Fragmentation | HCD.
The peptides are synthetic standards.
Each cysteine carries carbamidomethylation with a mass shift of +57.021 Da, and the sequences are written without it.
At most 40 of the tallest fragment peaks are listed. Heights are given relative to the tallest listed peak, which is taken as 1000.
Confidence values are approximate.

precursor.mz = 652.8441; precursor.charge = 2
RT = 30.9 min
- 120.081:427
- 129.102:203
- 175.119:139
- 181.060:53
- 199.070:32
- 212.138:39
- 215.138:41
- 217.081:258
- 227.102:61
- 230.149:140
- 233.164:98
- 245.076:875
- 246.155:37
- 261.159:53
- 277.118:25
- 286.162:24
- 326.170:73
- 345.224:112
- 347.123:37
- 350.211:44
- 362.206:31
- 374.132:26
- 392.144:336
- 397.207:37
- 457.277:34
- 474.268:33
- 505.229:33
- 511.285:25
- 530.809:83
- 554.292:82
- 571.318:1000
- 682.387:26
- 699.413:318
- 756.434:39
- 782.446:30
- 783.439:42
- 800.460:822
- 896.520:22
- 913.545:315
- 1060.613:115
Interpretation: DEFLTKPEVAR
Certainty: 99%
Also possible: none
Molecular formula: C58H93N15O19 | Theoretical neutral mass: 1303.6772 Da | Precursor mass error: -2.7 ppm | Matched intensity: 94% | Precursor neutral mass: 1303.674 Da
Fragment matches: 120.081: Imm-F; 175.119: y1+; 212.138: internal TK-H2O; 215.138: internal LT; 217.081: a2+; 227.102: internal PE; 230.149: internal TK; 233.164: internal FL-CO; 245.076: b2+; 246.155: y2+; 261.159: internal FL; 277.118: internal EF; 286.162: y5++; 326.170: internal PEV; 345.224: y3+; 350.211: y6++; 362.206: internal FLT; 374.132: b3-H2O+; 392.144: b3+; 397.207: internal PEVA; 457.277: y8++; 474.268: y4+; 505.229: b4+; 530.809: y9++; 554.292: y5-NH3+; 571.318: y5+; 682.387: y6-NH3+; 699.413: y6+; 782.446: y7-H2O+; 783.439: y7-NH3+; 800.460: y7+; 896.520: y8-NH3+; 913.545: y8+; 1060.613: y9+